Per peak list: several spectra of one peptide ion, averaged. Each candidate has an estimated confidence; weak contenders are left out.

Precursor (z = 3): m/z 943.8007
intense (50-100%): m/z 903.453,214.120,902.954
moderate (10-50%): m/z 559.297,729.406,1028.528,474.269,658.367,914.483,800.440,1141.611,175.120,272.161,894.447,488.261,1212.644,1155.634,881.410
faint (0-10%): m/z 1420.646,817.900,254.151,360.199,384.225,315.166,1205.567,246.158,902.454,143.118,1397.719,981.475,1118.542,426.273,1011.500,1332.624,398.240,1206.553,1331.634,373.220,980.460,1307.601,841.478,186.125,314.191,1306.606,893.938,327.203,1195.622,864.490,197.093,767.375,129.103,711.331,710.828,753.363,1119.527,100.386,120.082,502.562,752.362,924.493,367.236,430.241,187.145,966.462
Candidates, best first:
* VNVIASGDGFSANAEGQALNNAAVAQNAR | 98%
Molecular formula: C117H189N39O43
Matched intensity: 48%
Bonds covered: 15 of 28
Taxon: Escherichia coli
Stretches of unproven order: V1-N2, V3-I4, A5-E15, G16-Q17
Fragment ions: 175.120 [y1], 246.158 [y2], 360.199 [y3], 488.261 [y4], 559.297 [y5], 658.367 [y6], 729.406 [y7], 800.440 [y8], 914.483 [y9], 1028.528 [y10], 1141.611 [y11], 1212.644 [y12], 1397.719 [y14], 214.120 [b2], 426.273 [b4], 1011.500 [y10-NH3], 1195.622 [y12-NH3], 197.093 [b2-NH3], 186.125 [a2], 254.151 [int IAS-H2O], 272.161 [int IAS], 327.203 [int NVI], 398.240 [int NVIA], 120.082 [Imm-F]

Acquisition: Sample origin: Escherichia coli. MS2 fragmentation method: HCD.